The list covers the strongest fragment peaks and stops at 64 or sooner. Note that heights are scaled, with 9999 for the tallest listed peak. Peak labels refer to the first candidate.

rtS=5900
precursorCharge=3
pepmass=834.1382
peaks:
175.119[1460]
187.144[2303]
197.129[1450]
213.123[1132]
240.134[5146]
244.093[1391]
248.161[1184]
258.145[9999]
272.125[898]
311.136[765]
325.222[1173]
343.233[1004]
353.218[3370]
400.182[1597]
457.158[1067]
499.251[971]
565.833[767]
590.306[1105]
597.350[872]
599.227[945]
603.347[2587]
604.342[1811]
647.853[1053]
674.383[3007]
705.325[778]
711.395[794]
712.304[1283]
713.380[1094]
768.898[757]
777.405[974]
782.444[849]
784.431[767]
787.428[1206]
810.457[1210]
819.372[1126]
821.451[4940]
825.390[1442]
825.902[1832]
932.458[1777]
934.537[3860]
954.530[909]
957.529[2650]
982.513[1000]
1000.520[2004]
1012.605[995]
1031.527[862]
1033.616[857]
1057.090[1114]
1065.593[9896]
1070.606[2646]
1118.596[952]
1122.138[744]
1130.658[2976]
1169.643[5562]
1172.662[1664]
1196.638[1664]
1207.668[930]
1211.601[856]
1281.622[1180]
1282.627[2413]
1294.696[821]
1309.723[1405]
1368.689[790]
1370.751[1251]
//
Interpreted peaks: y2 (248.161); y6 (603.347); y7 (674.383); y8 (821.451); y9 (934.537); y10 (1033.616); y11 (1130.658); y11++ (565.833); y20++ (1065.593); y21++ (1122.138); y22++ (1172.662); b3 (258.145); b9 (1012.605); b13 (1370.751); y3-H2O (343.233); y20-NH3++ (1057.090); b3-H2O (240.134); b4-H2O (353.218); internal PV (197.129); internal PSS (272.125)
Top candidate: GVTIPYRPKPSSSPVIFAGGQLTK (90%)
PTMs: none | Formula: C115H186N30O32 | Monoisotopic mass: 2499.3849 Da | Explained intensity: 49% | Bonds covered: 11 of 23 | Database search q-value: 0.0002 | Protein: Poly(rC) binding protein 2 (Pcbp2, A0A2R8VI25) | Organism: Mus musculus | Stretches of unproven order: G1-V2, P5-K9, P10-S13, G19-L22, T23-K24

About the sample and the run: The study's record names Homo sapiens and Mus musculus. Peptides were generated by digestion with trypsin. Recorded on Q Exactive.